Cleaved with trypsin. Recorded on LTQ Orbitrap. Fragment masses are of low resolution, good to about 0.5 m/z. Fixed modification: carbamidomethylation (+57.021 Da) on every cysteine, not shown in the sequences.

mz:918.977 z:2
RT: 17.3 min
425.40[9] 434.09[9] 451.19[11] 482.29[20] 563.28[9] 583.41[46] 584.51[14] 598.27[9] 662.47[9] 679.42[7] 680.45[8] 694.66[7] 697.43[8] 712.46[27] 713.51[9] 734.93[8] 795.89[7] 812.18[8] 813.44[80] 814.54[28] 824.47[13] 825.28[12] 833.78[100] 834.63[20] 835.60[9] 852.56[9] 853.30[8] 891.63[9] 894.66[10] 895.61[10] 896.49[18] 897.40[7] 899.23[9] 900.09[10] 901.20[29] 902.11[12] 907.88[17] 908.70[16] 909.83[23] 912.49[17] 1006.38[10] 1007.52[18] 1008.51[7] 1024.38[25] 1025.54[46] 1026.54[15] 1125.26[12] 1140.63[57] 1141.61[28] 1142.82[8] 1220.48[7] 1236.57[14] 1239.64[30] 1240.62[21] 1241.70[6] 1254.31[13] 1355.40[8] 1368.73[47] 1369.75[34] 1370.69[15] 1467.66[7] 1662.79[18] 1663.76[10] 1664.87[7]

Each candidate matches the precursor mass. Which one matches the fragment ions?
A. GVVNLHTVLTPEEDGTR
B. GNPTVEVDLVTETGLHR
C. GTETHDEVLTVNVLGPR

B, peptide GNPTVEVDLVTETGLHR. Looking at matched b and y ions, we get 2 for A, 20 for B and 1 for C.

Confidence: firm, 99%
Assigned peaks: y3 (425.40), b5-H2O (451.19), y4 (482.29), y5 (583.41), y5 M+1 (584.51), b6 (598.27), b7-H2O (679.42), b7-NH3 (680.45), b7 (697.43), y6 (712.46), y6 M+1 (713.51), y7 (813.44), y7 M+1 (814.54), y15-H2O²⁺ (824.47), y15²⁺ (833.78), p-H2O²⁺ (909.83), y8 (912.49), b10-NH3 or y9-H2O (1007.52), y9 (1025.54), y9 M+1 (1026.54), y10 (1140.63), y10 M+1 (1141.61), b12-H2O (1236.57), y11 (1239.64), y11 M+1 (1240.62), y12 (1368.73), y12 M+1 (1369.75), y13 (1467.66), b16 (1662.79), b16 M+1 (1663.76)